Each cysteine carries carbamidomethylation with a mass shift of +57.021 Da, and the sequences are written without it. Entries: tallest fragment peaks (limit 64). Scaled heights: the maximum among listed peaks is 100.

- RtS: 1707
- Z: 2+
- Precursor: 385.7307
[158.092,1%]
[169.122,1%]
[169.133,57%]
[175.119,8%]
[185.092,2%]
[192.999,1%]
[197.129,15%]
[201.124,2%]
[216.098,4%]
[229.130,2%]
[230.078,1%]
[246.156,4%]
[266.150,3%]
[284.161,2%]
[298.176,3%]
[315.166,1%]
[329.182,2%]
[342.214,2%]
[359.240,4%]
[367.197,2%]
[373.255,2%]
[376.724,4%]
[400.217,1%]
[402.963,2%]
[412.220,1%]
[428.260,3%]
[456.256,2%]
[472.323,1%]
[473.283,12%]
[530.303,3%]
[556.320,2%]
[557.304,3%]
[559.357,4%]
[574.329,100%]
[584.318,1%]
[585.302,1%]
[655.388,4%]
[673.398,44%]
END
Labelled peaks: 175.119 = y1 +R | 246.156 = y2 +A | 359.240 = y3 +I | 473.283 = y4 +N | 574.329 = y5 +T | 673.398 = y6 +V | 197.129 = b2 +PV | 298.176 = b3 +T | 412.220 = b4 +N | 158.092 = y1-NH3 | 229.130 = y2-NH3 | 342.214 = y3-NH3 | 456.256 = y4-NH3 | 556.320 = y5-H2O | 557.304 = y5-NH3 | 655.388 = y6-H2O | 169.133 = a2 | 376.724 = precursor-H2O^2 | 201.124 = int(VT) | 216.098 = int(TN) | 315.166 = int(VTN) | 329.182 = int(TNI) | 400.217 = int(TNIA)
Candidate sequences:
- PVTNIAR (confidence 0.99)
Modifications: none
Formula: C33H59N11O10
Calculated monoisotopic mass: 769.4446 Da
Error: +2.9 ppm
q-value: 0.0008
From protein: AP-2 complex subunit mu (Ap2m1, P84092)
Cleavage: one end was not made by the enzyme
Residues the ladder does not order: none

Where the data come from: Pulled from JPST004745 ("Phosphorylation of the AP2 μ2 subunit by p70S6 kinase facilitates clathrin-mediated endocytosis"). Organism(s): Rattus rattus. Recorded for this sample: treatment: vehicle (DMSO). Digestion was done with trypsin. Spectra were recorded on LTQ Orbitrap Elite using HCD fragmentation.